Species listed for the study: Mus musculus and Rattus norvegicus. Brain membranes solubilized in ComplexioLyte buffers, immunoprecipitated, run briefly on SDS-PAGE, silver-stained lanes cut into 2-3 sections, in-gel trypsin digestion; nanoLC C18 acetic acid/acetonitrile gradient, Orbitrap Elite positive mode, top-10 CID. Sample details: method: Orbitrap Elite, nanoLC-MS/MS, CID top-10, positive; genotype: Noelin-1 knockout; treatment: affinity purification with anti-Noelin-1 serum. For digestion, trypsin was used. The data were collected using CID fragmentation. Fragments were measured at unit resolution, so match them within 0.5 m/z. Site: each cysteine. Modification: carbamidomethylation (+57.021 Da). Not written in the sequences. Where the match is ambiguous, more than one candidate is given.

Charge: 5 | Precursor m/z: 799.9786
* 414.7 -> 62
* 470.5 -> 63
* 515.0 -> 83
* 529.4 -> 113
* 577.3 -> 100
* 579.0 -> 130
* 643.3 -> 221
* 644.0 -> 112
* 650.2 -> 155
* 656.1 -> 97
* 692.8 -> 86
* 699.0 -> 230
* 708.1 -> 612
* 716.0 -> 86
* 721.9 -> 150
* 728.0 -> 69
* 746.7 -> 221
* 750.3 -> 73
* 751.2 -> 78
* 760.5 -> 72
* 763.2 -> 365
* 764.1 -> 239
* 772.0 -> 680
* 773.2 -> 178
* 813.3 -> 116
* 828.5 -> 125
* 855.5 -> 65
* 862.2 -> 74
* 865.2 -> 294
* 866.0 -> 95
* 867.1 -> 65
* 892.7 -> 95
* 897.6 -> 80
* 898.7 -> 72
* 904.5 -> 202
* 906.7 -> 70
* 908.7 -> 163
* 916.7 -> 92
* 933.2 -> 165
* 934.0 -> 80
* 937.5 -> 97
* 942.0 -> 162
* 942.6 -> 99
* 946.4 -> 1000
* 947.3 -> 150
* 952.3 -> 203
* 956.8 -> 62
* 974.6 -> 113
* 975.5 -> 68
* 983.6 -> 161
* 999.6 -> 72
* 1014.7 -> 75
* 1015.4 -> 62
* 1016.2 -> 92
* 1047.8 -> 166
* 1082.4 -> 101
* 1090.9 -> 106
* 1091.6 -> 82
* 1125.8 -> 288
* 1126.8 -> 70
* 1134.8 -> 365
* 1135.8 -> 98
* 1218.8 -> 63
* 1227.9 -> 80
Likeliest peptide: TLDWDKQGSTAVHPQEATQSSWQEEVTQGPHSFQR (90%)
PTMs: none
Formula: C172H255N51O60
Monoisotopic mass: 3994.8470 Da
Intensity explained: 34%
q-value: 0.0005
Protein match: Ankyrin-1 (Ank1, Q02357)
Measured neutral mass: 3994.857 Da
Fragment matches:
* 414.7 -> 62 = y7(2+)
* 470.5 -> 63 = none
* 515.0 -> 83 = none
* 529.4 -> 113 = y9(2+)
* 577.3 -> 100 = none
* 579.0 -> 130 = y10(2+)
* 643.3 -> 221 = none
* 644.0 -> 112 = none
* 650.2 -> 155 = none
* 656.1 -> 97 = none
* 692.8 -> 86 = none
* 699.0 -> 230 = none
* 708.1 -> 612 = y12(2+)
* 716.0 -> 86 = none
* 721.9 -> 150 = none
* 728.0 -> 69 = none
* 746.7 -> 221 = none
* 750.3 -> 73 = none
* 751.2 -> 78 = none
* 760.5 -> 72 = none
* 763.2 -> 365 = none
* 764.1 -> 239 = none
* 772.0 -> 680 = y13(2+)
* 773.2 -> 178 = none
* 813.3 -> 116 = none
* 828.5 -> 125 = y7
* 855.5 -> 65 = none
* 862.2 -> 74 = none
* 865.2 -> 294 = none
* 866.0 -> 95 = none
* 867.1 -> 65 = none
* 892.7 -> 95 = none
* 897.6 -> 80 = b16(2+)
* 898.7 -> 72 = none
* 904.5 -> 202 = none
* 906.7 -> 70 = none
* 908.7 -> 163 = y15(2+)
* 916.7 -> 92 = none
* 933.2 -> 165 = b17(2+)
* 934.0 -> 80 = none
* 937.5 -> 97 = none
* 942.0 -> 162 = none
* 942.6 -> 99 = none
* 946.4 -> 1000 = none
* 947.3 -> 150 = none
* 952.3 -> 203 = none
* 956.8 -> 62 = none
* 974.6 -> 113 = none
* 975.5 -> 68 = none
* 983.6 -> 161 = b18(2+)
* 999.6 -> 72 = none
* 1014.7 -> 75 = none
* 1015.4 -> 62 = none
* 1016.2 -> 92 = y17(2+)
* 1047.8 -> 166 = b19(2+)
* 1082.4 -> 101 = none
* 1090.9 -> 106 = b20(2+)
* 1091.6 -> 82 = none
* 1125.8 -> 288 = b21-H2O(2+)
* 1126.8 -> 70 = none
* 1134.8 -> 365 = b21(2+)
* 1135.8 -> 98 = none
* 1218.8 -> 63 = b22-H2O(2+)
* 1227.9 -> 80 = none